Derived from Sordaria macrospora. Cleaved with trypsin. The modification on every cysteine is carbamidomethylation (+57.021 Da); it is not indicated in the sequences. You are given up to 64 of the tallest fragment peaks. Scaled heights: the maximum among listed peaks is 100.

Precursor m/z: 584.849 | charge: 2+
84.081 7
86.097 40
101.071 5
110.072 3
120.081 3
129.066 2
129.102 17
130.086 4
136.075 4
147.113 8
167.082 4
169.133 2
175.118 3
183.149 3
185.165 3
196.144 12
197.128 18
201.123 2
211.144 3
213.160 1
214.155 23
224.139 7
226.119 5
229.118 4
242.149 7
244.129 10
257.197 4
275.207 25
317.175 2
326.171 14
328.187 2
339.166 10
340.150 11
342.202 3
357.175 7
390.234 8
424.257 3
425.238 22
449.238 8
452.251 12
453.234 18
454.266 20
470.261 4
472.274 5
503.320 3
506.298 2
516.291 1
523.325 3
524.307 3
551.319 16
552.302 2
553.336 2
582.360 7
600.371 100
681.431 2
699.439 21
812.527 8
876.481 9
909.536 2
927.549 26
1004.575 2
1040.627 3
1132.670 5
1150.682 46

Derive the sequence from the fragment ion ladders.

The precursor ion (m/z 584.849, charge 2+) has a neutral mass of 1167.683 Da.

y series (read from the C-terminus; start 19.018, water plus a proton):
y1 147.113: +128.095 = K
y2 275.207: +128.094 = K
y3 390.234: +115.027 = D
y4 503.320: +113.086 = L/I
y5 600.371: +97.051 = P
y6 699.439: +99.068 = V
y7 812.527: +113.088 = L/I
y8 927.549: +115.022 = D
y9 1040.627: +113.078 = L/I
Last y -> MH+ (whole peptide): 128.06 = Q

Stepping through the b ions from the N-terminus, beginning from a proton (1.007):
b2 242.149: +241.142 = maybe L/I + Q; order not shown
b3 357.175: +115.026 = D
b4 470.261: +113.086 = L/I

The peptide comes out as QLDLVPLDKK, calculated mass 1167.686 Da. The masses do not tell L from I, so that choice is not read from the ladders.

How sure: almost certain, 99%
Labelled peaks: Imm-K-NH3 at 84.081, Imm-L/I at 86.097, a_1 at 101.071, y_1-H2O at 129.102, y_1-NH3 at 130.086, y_1 at 147.113, internal VP-CO at 169.133, internal PL-CO at 183.149, internal LV-CO at 185.165, internal VP at 197.128, internal LD-CO at 201.123, internal PL at 211.144, internal LV at 213.160, a_2 at 214.155, b_2-H2O at 224.139, internal LD at 229.118, b_2 at 242.149, internal DK at 244.129, y_2-H2O at 257.197, y_2 at 275.207, internal PLD at 326.171, internal DLV at 328.187, b_3-H2O at 339.166, b_3-NH3 at 340.150, internal LDL at 342.202, b_3 at 357.175, y_3 at 390.234, internal DLVP at 425.238, b_4-H2O at 452.251, b_4-NH3 at 453.234, internal PLDK at 454.266, b_4 at 470.261, y_4 at 503.320, b_5-H2O at 551.319, b_5-NH3 at 552.302, y_5-H2O at 582.360, y_5 at 600.371, y_6-H2O at 681.431, y_6 at 699.439, y_7 at 812.527, b_8-H2O at 876.481, y_8-H2O at 909.536, y_8 at 927.549, b_9-H2O at 1004.575, y_9 at 1040.627